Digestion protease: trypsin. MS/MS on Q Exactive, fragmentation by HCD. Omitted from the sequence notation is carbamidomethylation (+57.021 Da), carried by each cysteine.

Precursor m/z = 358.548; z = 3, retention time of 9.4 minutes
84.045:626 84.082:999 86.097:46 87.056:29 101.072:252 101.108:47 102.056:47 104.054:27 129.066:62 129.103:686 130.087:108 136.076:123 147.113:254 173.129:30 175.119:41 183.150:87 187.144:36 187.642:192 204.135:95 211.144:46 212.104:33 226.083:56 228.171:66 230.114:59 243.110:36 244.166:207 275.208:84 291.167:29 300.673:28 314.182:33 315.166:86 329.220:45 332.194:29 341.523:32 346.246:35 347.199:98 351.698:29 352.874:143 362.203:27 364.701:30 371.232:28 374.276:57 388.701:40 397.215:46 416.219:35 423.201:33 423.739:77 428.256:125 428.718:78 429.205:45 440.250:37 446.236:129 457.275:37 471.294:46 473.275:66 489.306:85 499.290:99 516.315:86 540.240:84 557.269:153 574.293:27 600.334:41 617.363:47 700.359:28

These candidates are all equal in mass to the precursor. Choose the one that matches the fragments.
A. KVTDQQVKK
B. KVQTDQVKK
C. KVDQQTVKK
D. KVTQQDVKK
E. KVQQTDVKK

D fits best. Looking at matched b and y ions, we get 9 for A, 10 for B, 8 for C, 12 for D and 9 for E.

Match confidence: very high
Peak annotations:
  84.082 imm. K-NH3
  129.103 y(1)-H2O
  84.045 imm. Q-NH3
  147.113 y(1)
  101.072 imm. Q
  187.642 y(3)^2
  352.874 p-NH3^3
  130.087 y(1)-NH3
  489.306 y(4)
  275.208 y(2)
  423.739 y(7)^2
  473.275 y(8)^2
  228.171 b(2)
  374.276 y(3)
  617.363 y(5)
  101.108 a(1)
  211.144 b(2)-NH3
  471.294 y(4)-H2O
  329.220 b(3)
  600.334 y(5)-NH3
  457.275 b(4)
  440.250 b(4)-NH3
  364.701 y(6)-NH3^2
  300.673 y(5)-NH3^2
  700.359 b(6)
Probably co-isolated: KIEGAQNQGK (3+, m/z 358.20): y(2) 204.135, y(3) 332.194, b(3) 371.232, y(4) 446.236, b(5) 499.290, y(5) 574.293